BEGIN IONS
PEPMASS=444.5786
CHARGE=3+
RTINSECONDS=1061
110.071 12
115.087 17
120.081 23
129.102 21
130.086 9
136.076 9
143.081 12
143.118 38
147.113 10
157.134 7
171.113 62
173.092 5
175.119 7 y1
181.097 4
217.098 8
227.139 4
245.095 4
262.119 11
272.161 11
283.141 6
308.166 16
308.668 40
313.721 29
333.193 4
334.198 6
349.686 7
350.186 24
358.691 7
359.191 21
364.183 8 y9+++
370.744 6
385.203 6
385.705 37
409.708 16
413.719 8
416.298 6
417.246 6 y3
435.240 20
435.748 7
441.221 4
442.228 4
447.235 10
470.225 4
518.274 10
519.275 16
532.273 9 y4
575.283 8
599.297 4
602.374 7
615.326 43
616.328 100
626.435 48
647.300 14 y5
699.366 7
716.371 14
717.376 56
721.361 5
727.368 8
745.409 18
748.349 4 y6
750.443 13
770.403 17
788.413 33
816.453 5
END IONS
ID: KLLQTTDDLER [very likely, 90%]
Mods: none
Elemental formula: C56H98N16O21
Theoretical neutral mass: 1330.7092 Da
Explained intensity: 5%
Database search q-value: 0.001
Organism: Cellulophaga lytica
Order taken from the database: K1-L2, L3-T5, L9-E10
Looks chimeric with: VATPANWK (2+), giving y1 = 147.113, b2 = 171.113, b3 = 272.161, y2 = 333.193, y3 = 447.235, y4 = 518.274, y5 = 615.326, y6 = 716.371

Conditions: The study's record names Cellulophaga lytica and Pseudosulfitobacter pseudonitzschiae. Protein digestion was performed with trypsin. Instrument used: Orbitrap Exploris 480. Fragmentation used: HCD.